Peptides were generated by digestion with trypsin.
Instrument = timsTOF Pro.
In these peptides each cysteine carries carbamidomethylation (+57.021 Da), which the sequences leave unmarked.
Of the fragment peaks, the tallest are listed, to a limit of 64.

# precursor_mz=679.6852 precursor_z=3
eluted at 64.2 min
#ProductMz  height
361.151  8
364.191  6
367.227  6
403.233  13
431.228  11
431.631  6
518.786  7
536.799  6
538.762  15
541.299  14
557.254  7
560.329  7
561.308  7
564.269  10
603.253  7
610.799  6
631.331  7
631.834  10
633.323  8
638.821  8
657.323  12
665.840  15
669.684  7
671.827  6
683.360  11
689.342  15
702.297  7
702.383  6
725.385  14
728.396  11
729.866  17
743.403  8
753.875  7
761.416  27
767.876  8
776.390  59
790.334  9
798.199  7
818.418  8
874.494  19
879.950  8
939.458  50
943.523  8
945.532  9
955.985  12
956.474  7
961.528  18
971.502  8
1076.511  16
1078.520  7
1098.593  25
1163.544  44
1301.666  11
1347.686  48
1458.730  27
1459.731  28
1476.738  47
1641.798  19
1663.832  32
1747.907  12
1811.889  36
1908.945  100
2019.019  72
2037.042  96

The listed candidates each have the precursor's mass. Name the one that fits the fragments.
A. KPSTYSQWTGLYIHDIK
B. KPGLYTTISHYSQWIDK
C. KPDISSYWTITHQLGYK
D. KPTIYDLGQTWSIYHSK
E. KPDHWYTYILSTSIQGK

(B)
Matches (b and y ions) = 2 for A, 17 for B, 4 for C, 2 for D and 2 for E.

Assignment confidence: almost certain
Labelled peaks:
int. PGLY 431.228
y8++ 538.762
y4 561.308
b11++ 631.331
b11++ isotope 631.834
int. PGLYTT 633.323
y10++ 638.821
b12-H2O++ 665.840
y11++ 689.342
b13-H2O++ 729.866
b7-H2O 743.403
b7 761.416
y6 776.390
b8 874.494
b15-NH3++ 879.950
y7 939.458
b9-H2O 943.523
b9 961.528
y8 1076.511
b10 1098.593
y9 1163.544
b13-H2O 1458.730
b13-NH3 1459.731
b13 1476.738
y13 1641.798
y15 1811.889
y16 1908.945
precursor 2037.042